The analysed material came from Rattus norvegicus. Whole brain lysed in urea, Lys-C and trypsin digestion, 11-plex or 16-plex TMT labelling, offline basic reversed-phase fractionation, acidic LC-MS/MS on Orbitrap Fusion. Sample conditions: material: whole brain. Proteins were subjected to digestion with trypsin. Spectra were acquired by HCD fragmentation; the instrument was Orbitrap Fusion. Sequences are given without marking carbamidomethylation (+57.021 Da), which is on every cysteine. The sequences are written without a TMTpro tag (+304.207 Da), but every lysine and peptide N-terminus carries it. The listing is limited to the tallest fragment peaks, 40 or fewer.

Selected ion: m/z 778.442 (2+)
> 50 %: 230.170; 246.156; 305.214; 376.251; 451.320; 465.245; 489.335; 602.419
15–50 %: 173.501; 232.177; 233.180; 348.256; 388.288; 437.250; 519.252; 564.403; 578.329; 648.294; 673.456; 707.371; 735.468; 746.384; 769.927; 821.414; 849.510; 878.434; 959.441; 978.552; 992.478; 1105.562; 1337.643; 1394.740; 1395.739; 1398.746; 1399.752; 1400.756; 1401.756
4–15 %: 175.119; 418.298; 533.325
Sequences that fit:
* CLENGNLK (prob. 99%)
PTMs: only the fixed ones | Molecular formula: C54[13C]14H116N14[15N]4O20S | Explained intensity: 41% | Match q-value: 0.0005 | Observed mass: 1554.869 Da
Explained peaks: y1+ 451.320; y2+ 564.403; y4+ 735.468; y5+ 849.510; y6+ 978.552; b1+ 465.245; b2+ 578.329; b3+ 707.371; b4+ 821.414; b5+ 878.434; b6+ 992.478; b7+ 1105.562; a1+ 437.250; prec-NH3++ 769.927; cleaved tag 305.214